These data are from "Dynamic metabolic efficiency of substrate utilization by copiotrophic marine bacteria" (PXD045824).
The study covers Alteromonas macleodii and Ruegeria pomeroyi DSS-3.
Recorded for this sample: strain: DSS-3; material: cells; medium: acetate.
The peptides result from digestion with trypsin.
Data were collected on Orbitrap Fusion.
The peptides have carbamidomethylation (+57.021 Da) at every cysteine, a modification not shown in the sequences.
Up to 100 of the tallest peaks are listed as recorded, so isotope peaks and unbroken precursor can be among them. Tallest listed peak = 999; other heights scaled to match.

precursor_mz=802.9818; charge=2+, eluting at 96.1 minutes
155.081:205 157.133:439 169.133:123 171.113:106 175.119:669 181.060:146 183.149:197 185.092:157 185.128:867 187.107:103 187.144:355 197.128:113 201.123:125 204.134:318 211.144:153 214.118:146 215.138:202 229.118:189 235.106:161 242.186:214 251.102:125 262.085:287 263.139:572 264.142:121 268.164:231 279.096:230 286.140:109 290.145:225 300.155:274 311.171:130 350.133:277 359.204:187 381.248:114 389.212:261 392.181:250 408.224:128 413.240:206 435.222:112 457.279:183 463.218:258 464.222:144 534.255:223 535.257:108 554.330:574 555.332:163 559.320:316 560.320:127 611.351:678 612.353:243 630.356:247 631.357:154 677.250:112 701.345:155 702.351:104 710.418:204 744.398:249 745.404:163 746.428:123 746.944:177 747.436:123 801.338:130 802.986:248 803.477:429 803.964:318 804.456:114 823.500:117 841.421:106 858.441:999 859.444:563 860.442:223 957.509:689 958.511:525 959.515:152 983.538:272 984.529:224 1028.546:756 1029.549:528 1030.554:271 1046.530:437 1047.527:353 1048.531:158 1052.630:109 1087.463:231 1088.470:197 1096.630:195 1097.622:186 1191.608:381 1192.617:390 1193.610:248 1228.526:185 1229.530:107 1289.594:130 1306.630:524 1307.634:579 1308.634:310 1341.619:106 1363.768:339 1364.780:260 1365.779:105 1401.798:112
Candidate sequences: {"LKGPILCLVGPPGVGK": 0.99}
PTMs: only the fixed ones; Molecular formula: C74H129N19O18S; Intensity explained: 17%; Neutral mass: 1603.949 Da
Fragment assignments: 611.35 (y7), 554.33 (y6), 1363.77 (y14), 204.13 (y2), 983.54 (y10), 1364.78 (y14 13C), 802.99 (prec(2+)), 612.35 (y7 13C), 242.19 (b2), 710.42 (y8), 1096.63 (y11), 457.28 (y5), 555.33 (y6 13C), 746.43 (y15(2+)), 823.50 (y9), 1365.78 (y14 13C2), 187.11 (y2-NH3)
Further peaks fit a co-eluting peptide: LAIDYAVNNAGIVDR (2+, m/z 802.42): 175.12 (y1), 185.13 (b2), 290.15 (y2), 389.21 (y3), 413.24 (b4), 559.32 (y5), 630.36 (y6), 744.40 (y7), 858.44 (y8), 957.51 (y9), 1028.55 (y10), 1191.61 (y11), 1306.63 (y12)